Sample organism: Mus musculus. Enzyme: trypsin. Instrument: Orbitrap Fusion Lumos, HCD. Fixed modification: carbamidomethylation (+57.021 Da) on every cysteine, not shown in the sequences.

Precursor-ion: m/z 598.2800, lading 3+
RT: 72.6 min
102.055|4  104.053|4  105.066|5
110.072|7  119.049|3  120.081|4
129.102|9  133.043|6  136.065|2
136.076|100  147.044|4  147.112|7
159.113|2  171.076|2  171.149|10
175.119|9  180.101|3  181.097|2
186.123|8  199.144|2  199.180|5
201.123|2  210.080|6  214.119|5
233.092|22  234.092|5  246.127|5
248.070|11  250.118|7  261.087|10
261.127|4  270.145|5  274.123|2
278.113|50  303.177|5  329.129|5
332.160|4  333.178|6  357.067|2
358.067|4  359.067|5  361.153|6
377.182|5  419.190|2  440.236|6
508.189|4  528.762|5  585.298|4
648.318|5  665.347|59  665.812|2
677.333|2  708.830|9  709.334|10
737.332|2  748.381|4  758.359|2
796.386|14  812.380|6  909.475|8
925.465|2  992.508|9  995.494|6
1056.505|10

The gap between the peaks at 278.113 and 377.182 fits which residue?
Taking the difference yields 99.069, in agreement with valine (V), residue mass 99.068.

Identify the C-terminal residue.
R = arginine.

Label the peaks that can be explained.
175.119 y1 +R, 303.177 y2 +Q, 440.236 y3 +H, 665.347 y5 +PQ, 333.178 y5 2+, 796.386 y6 +M, 909.475 y7 +I, 1056.505 y8 +M[Oxidation], 528.762 y8 2+, 585.298 y9 2+ +I, 708.830 y11 2+ +SC, 758.359 y12 2+ +V, 278.113 b2 +YN, 377.182 b3 +V, 737.332 b6 +SCI, 648.318 y5-NH3, 992.508 y8-CH4SO, 261.087 b2-NH3, 250.118 a2, 709.334 a6, 186.123 internal NV-CO, 214.119 internal NV, 246.127 internal CI-CO, 248.070 internal SC, 261.127 internal IM[Oxidation], 274.123 internal CI, 361.153 internal SCI, 508.189 internal SCIM[Oxidation], 104.053 imm. M, 110.072 imm. H, 133.043 imm. C(cam), 136.076 imm. Y

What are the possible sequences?
YNVSCIM[Oxidation]IMPQHQR
Probability: 95%

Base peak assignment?
That's imm. Y at m/z 136.076, in other words the immonium ion of tyrosine.

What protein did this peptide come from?
Histone acetyltransferase KAT6B (Kat6b, Q8BRB7), residues 671 to 684.

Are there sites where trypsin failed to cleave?
Zero missed sites.

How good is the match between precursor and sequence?
We calculate m/z 598.2812, so the error is -2.1 ppm.